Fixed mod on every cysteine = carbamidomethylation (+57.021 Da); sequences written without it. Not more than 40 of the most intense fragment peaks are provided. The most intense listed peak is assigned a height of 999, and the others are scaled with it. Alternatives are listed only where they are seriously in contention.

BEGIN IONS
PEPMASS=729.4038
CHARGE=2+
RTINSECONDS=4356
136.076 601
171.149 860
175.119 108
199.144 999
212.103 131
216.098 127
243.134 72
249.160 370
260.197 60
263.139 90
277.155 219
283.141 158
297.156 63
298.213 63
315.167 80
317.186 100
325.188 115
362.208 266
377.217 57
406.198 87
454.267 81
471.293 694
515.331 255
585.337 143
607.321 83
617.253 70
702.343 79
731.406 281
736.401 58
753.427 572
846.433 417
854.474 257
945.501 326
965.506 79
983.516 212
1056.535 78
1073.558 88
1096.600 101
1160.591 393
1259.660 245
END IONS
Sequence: VVVSQVDTDNIIR
ID confidence: 0.99
Formula: C62H108N18O22; Share of listed intensity explained: 48%; Bond coverage: 8 of 12; Source protein: Tetratricopeptide repeat protein (HMPREF0397_1026, D5RCU1); Organism: Fusobacterium nucleatum; Precursor neutral mass: 1456.793 Da; Residues the ladder does not order: T8-D9, N10-I12
Annotation:
ion	m/z
y1	175.119
y4	515.331
y6	731.406
y7	846.433
y8	945.501
y9	1073.558
y10	1160.591
y11	1259.660
b2	199.144
b3	298.213
y9-NH3	1056.535
a2	171.149
SQ internal	216.098
VSQ-H2O internal	297.156
VSQ internal	315.167
Probably mixed in: VVYLETPANPNLK/2 at m/z 729.40, with y2 260.197, b3 362.208, y4 471.293, y5 585.337, y7 753.427, y8 854.474, y9 983.516, y10 1096.600

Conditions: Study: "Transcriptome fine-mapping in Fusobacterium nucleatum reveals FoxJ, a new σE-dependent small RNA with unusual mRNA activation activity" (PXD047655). Species sampled: Fusobacterium nucleatum subsp. nucleatum ATCC 23726. The sample: strain: ATCC 23726; material: cells; genome: NZ_CP028109.1. The protease used was trypsin. Spectra from Orbitrap Fusion, fragmentation method HCD.